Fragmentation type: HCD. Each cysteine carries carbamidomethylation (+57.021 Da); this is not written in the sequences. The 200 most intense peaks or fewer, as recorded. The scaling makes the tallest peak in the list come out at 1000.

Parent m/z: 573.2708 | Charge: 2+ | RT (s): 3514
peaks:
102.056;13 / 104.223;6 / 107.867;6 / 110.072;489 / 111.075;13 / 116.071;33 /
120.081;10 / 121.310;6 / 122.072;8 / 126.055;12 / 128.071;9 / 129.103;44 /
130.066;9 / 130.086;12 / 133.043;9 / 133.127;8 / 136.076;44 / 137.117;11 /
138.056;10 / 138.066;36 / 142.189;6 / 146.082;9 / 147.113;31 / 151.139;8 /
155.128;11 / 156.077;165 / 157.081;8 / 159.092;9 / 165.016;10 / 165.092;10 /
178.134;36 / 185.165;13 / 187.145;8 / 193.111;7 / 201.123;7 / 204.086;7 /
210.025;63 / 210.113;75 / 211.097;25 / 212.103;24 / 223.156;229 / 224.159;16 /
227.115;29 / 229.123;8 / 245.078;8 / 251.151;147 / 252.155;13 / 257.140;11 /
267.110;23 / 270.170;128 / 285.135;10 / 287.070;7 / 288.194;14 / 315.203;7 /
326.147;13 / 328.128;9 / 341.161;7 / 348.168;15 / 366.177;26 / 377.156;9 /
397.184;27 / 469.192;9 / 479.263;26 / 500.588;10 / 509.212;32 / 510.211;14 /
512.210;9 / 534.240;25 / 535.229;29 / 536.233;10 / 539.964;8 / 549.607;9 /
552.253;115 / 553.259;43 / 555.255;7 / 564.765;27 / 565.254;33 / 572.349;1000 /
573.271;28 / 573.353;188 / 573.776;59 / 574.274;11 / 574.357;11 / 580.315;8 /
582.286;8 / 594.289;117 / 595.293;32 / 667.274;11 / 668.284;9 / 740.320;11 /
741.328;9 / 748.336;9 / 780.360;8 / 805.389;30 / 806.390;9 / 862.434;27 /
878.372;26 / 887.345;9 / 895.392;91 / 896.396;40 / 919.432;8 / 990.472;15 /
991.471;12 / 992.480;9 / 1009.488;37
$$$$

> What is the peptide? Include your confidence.
* HIDIDPNNAH, secure

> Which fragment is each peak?
y1 156.08; y2 227.12; y3 341.16; y5 552.25; y6 667.27; y7 780.36; y8 895.39; b2 251.15; b3 366.18; b4 479.26; b5 594.29; b7 805.39; b8 919.43; b9 990.47; y1-H2O 138.07; y5-NH3 535.23; y8-NH3 878.37; b3-H2O 348.17; a2 223.16; precursor-NH3^2 564.77; precursor^2 573.27; int. PN 212.10; int. PNN 326.15; int. PNNA 397.18; imm. H 110.07; imm. H M+1 111.08; y1 M+1 157.08; a2 M+1 224.16; b2 M+1 252.16; y5-NH3 M+1 536.23; y5 M+1 553.26; b5 M+1 595.29; y6 M+1 668.28; b7 M+1 806.39; y8 M+1 896.40; b9 M+1 991.47; b9 M+2 992.48

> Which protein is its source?
Glucosamine-6-phosphate deaminase 2 (GNPDA2, Q8TDQ7), residues 96 to 105.

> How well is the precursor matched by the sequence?
Calculated m/z 573.2703 implies an error of +0.8 ppm.